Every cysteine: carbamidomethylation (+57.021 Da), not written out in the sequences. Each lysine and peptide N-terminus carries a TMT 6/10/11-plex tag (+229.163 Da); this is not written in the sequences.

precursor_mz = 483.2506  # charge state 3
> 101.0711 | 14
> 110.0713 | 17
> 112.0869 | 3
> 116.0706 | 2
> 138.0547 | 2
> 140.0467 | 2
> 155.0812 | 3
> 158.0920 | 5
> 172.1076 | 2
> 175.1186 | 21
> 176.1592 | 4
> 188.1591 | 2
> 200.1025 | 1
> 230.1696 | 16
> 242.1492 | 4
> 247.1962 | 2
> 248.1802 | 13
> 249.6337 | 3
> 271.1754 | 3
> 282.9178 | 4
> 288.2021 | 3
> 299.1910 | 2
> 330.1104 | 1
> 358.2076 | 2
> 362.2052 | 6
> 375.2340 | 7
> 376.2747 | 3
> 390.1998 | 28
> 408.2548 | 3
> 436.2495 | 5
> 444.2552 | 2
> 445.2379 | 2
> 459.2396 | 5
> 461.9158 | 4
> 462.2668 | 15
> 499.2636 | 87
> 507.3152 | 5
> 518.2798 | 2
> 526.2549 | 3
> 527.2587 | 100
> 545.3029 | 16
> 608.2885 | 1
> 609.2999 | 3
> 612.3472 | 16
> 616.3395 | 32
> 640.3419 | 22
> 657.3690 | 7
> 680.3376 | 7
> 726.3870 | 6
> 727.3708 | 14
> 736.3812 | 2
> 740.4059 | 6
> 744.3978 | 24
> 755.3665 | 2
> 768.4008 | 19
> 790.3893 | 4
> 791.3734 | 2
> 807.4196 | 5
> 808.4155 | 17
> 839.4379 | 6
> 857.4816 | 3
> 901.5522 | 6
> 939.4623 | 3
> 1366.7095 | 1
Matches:
1. CHIQAM(+15.99)SSIR 99%
Modified residues: oxidation on M6 | Molecular formula: C56[13C]4H103N18[15N]O18S2 | Calculated monoisotopic mass: 1446.7274 Da | Intensity explained: 80% | Bonds covered: 9 of 9 | Protein: START domain-containing protein (NEMVEDRAFT_v1g240754, A7RUB3) | Protein's organism: Nematostella vectensis | Precursor neutral mass: 1446.730 Da | Order not fixed by the main ion series: none
Peak annotations: imm. Q at 101.0711; imm. H at 110.0713; imm. R-NH3 at 112.0869; y1-NH3 at 158.0920; int(QA-CO) at 172.1076; y1 at 175.1186; int(QA) at 200.1025; intact tag at 230.1696; int(IQ) at 242.1492; y2-NH3 at 271.1754; y2 at 288.2021; y3-NH3 at 358.2076; a1 at 362.2052; y3 at 375.2340; b1 at 390.1998; y4-H2O at 444.2552; y4-NH3 at 445.2379; p-CH4SO(3+) at 461.9158; y4 at 462.2668; a2 at 499.2636; b2 at 527.2587; y5-CH4SO at 545.3029; y5 at 609.2999; a3 at 612.3472; y6-CH4SO at 616.3395; b3 at 640.3419; y6 at 680.3376; a4 at 740.4059; y7-CH4SO at 744.3978; b4 at 768.4008; y7-H2O at 790.3893; y7-NH3 at 791.3734; b5 at 839.4379; y8-CH4SO at 857.4816

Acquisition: The sample is from Nematostella vectensis. Sample details: material: decellularized mesoglea (extracellular matrix). Proteins were digested with trypsin. MS/MS acquired on Q Exactive.